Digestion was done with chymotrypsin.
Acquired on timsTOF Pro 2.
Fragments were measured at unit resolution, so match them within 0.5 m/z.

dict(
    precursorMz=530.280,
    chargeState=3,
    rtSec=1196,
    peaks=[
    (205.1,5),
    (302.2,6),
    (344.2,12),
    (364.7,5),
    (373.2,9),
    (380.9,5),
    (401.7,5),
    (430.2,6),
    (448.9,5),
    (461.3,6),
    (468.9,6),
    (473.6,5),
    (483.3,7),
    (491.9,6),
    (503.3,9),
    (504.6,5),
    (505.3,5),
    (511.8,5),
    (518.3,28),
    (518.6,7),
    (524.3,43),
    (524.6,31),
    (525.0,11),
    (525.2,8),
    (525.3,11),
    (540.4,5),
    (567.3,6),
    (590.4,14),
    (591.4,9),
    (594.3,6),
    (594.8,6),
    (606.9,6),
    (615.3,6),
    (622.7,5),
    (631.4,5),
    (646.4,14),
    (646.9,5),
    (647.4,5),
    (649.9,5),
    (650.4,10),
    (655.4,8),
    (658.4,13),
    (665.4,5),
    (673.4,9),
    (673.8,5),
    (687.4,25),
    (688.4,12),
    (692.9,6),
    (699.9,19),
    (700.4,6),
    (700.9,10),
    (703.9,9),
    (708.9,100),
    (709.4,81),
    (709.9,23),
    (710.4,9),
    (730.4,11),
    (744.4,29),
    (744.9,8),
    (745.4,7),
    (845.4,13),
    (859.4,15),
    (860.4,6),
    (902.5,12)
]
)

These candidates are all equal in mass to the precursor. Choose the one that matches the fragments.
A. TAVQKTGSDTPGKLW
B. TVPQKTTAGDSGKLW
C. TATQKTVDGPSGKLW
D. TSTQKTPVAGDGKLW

Option C.

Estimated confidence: 99%
Fragment ions: 205.1 y(1)+; 503.3 y(4)+; 590.4 y(5)+; 687.4 y(6)+; 344.2 y(6)++; 859.4 y(8)+; 430.2 y(8)++; 594.3 y(11)++; 658.4 y(12)++; 708.9 y(13)++; 631.4 b(6)+; 730.4 b(7)+; 845.4 b(8)+; 902.5 b(9)+; 692.9 b(14)++; 699.9 y(13)-H2O++; 744.4 y(7)+ or y(14)++; 524.3 p-H2O+++; 688.4 y(6)+ 13C; 860.4 y(8)+ 13C